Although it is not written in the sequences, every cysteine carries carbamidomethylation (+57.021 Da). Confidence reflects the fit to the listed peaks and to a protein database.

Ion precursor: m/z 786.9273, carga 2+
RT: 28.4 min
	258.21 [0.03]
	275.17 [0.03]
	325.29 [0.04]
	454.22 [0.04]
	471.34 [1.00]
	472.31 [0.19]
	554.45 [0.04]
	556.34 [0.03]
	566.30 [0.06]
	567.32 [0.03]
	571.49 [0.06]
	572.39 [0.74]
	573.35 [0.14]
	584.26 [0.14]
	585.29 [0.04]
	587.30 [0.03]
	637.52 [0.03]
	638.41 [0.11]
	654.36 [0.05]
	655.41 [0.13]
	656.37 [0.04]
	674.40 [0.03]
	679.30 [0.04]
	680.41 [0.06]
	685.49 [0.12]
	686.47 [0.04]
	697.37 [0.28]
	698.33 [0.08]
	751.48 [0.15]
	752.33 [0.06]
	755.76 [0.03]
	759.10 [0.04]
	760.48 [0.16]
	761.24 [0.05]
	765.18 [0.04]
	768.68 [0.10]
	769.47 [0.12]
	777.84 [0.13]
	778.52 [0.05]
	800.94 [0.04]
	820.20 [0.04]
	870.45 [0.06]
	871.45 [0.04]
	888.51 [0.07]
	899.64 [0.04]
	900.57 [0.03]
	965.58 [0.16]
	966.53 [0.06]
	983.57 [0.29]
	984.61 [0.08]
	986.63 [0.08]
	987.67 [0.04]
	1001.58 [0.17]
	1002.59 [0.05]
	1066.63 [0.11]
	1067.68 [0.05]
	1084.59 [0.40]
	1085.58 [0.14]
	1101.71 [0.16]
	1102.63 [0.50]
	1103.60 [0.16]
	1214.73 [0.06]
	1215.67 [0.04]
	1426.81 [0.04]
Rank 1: ESAALDSLTITPVQK
Match confidence: confident, 99%
Molecular formula: C68H117N17O25 | Monoisotopic mass: 1571.8407 Da | Explained intensity: 67% | Backbone bonds with an ion: 8 of 14
Explained peaks:
	258.21 [0.03] <y2-NH3>
	275.17 [0.03] <y2>
	325.29 [0.04] <unassigned>
	454.22 [0.04] <unassigned>
	471.34 [1.00] <y4>
	472.31 [0.19] <b5>
	554.45 [0.04] <y5-H2O>
	556.34 [0.03] <unassigned>
	566.30 [0.06] <unassigned>
	567.32 [0.03] <unassigned>
	571.49 [0.06] <unassigned>
	572.39 [0.74] <y5>
	573.35 [0.14] <y5 iso1>
	584.26 [0.14] <unassigned>
	585.29 [0.04] <unassigned>
	587.30 [0.03] <b6>
	637.52 [0.03] <unassigned>
	638.41 [0.11] <unassigned>
	654.36 [0.05] <unassigned>
	655.41 [0.13] <unassigned>
	656.37 [0.04] <unassigned>
	674.40 [0.03] <b7>
	679.30 [0.04] <unassigned>
	680.41 [0.06] <unassigned>
	685.49 [0.12] <y6>
	686.47 [0.04] <y6 iso1>
	697.37 [0.28] <unassigned>
	698.33 [0.08] <unassigned>
	751.48 [0.15] <unassigned>
	752.33 [0.06] <unassigned>
	755.76 [0.03] <unassigned>
	759.10 [0.04] <unassigned>
	760.48 [0.16] <unassigned>
	761.24 [0.05] <unassigned>
	765.18 [0.04] <unassigned>
	768.68 [0.10] <unassigned>
	769.47 [0.12] <b8-H2O or y7-NH3>
	777.84 [0.13] <prec-H2O^2>
	778.52 [0.05] <unassigned>
	800.94 [0.04] <unassigned>
	820.20 [0.04] <unassigned>
	870.45 [0.06] <b9-H2O>
	871.45 [0.04] <b9-H2O iso1>
	888.51 [0.07] <b9>
	899.64 [0.04] <y8>
	900.57 [0.03] <y8 iso1>
	965.58 [0.16] <unassigned>
	966.53 [0.06] <unassigned>
	983.57 [0.29] <b10-H2O>
	984.61 [0.08] <b10-H2O iso1>
	986.63 [0.08] <y9>
	987.67 [0.04] <y9 iso1>
	1001.58 [0.17] <b10>
	1002.59 [0.05] <b10 iso1>
	1066.63 [0.11] <unassigned>
	1067.68 [0.05] <unassigned>
	1084.59 [0.40] <b11-H2O>
	1085.58 [0.14] <b11-H2O iso1>
	1101.71 [0.16] <y10>
	1102.63 [0.50] <b11>
	1103.60 [0.16] <b11 iso1>
	1214.73 [0.06] <y11>
	1215.67 [0.04] <y11 iso1>
	1426.81 [0.04] <unassigned>

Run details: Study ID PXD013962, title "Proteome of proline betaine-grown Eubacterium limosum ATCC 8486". Sample organism: Eubacterium limosum. The sample: strain: ATCC 8486; material: cells; medium: defined medium with 50 mM proline betaine; treatment: growth substrate proline betaine. The enzyme used for digestion was trypsin. Spectrometer: Orbitrap Fusion. Fragments were measured at unit resolution, so match them within 0.5 m/z.